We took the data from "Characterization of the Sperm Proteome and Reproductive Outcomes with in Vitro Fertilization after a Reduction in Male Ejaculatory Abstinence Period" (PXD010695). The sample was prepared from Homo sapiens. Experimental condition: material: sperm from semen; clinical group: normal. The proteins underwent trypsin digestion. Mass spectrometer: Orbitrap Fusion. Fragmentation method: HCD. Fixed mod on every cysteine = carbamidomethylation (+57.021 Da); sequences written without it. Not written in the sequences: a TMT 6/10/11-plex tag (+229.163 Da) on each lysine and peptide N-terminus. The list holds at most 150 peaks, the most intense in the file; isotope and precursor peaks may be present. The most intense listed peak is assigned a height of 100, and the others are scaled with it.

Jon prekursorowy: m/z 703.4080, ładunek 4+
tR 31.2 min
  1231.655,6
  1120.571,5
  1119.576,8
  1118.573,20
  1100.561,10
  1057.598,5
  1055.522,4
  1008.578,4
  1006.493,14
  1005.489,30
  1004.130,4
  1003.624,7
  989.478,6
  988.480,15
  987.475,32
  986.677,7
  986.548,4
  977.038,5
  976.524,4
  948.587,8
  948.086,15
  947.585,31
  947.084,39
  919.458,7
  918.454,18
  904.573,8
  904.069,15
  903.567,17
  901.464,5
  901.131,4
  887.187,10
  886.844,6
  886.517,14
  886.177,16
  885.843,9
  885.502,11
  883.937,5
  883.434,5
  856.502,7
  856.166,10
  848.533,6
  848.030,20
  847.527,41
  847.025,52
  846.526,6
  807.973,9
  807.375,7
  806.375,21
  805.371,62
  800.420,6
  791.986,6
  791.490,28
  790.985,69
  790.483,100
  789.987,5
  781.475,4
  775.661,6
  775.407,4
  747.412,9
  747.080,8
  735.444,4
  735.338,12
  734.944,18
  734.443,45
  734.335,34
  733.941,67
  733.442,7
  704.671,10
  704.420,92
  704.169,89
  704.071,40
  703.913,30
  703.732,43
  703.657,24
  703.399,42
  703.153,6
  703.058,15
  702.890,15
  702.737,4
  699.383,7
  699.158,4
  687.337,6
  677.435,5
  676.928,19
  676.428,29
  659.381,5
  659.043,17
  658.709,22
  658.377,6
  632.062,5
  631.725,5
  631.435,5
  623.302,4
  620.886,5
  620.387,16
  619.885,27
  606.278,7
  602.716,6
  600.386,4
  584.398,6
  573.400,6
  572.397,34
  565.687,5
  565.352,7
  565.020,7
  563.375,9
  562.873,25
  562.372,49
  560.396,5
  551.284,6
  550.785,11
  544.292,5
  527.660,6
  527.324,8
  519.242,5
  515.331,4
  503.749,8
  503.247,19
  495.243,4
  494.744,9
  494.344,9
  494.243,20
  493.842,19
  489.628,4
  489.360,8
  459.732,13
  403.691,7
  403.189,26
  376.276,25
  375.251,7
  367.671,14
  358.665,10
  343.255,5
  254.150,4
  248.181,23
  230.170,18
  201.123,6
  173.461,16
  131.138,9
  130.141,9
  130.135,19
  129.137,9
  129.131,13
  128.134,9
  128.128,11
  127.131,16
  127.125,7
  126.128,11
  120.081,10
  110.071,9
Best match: ECSQALSLILDIDHGKPVK (prob. 0.99)
Calculated mass: 2809.5980 Da; Precursor mass error: +1.7 ppm; Matched intensity: 62%; Backbone bonds with an ion: 15 of 18; Source protein: Platelet-activating factor acetylhydrolase (PLA2G7, Q13093); Residues: 228-246
Annotated peaks: Imm-H at 110.071; reporter ion at 126.128; reporter ion at 127.125; reporter ion at 127.131; reporter ion at 128.128; reporter ion at 128.134; reporter ion at 129.131; reporter ion at 129.137; reporter ion at 130.135; reporter ion at 130.141; reporter ion at 131.138; int. LS at 201.123; whole tag at 230.170; y6+++ at 375.251; y1 at 376.276; y9+++ at 489.628; y5++ at 493.842; y5++ iso1 at 494.344; b2 at 519.242; y10+++ at 527.324; y10+++ iso1 at 527.660; y6++ at 562.372; y6++ iso1 at 562.873; y6++ iso2 at 563.375; y11+++ at 565.020; y11+++ iso1 at 565.352; y11+++ iso2 at 565.687; y3 at 572.397; y3 iso1 at 573.400; y12+++ at 602.716; b3 at 606.278; y7++ at 619.885; y7++ iso1 at 620.387; y7++ iso2 at 620.886; y13+++ at 631.725; y13+++ iso1 at 632.062; y8++ at 676.428; y8++ iso1 at 676.928; y8++ iso2 at 677.435; prec-NH3++++ at 699.158; y9++ at 733.941; b4 at 734.335; y9++ iso1 at 734.443; y9++ iso2 at 734.944; b4 iso1 at 735.338; y9++ iso3 at 735.444; b16+++ at 747.080; b16+++ iso1 at 747.412; y10-H2O++ at 781.475; y10++ at 790.483; y10++ iso1 at 790.985; y10++ iso2 at 791.490; y10++ iso3 at 791.986; b5 at 805.371; b5 iso1 at 806.375; b5 iso2 at 807.375; y11++ at 847.025; y11++ iso1 at 847.527; y11++ iso2 at 848.030; y11++ iso3 at 848.533; y12++ at 903.567; y12++ iso1 at 904.069; y12++ iso2 at 904.573; b6 at 918.454; b6 iso1 at 919.458; y13++ at 947.084; y13++ iso1 at 947.585; y13++ iso2 at 948.086; y13++ iso3 at 948.587; y5 at 986.677; b7-H2O at 987.475; b7-H2O iso1 at 988.480; b7-H2O iso2 at 989.478; y14++ at 1003.624; y14++ iso1 at 1004.130; b7 at 1005.489; b7 iso1 at 1006.493; b8-H2O at 1100.561; b8 at 1118.573; b8 iso1 at 1119.576; b8 iso2 at 1120.571; b9 at 1231.655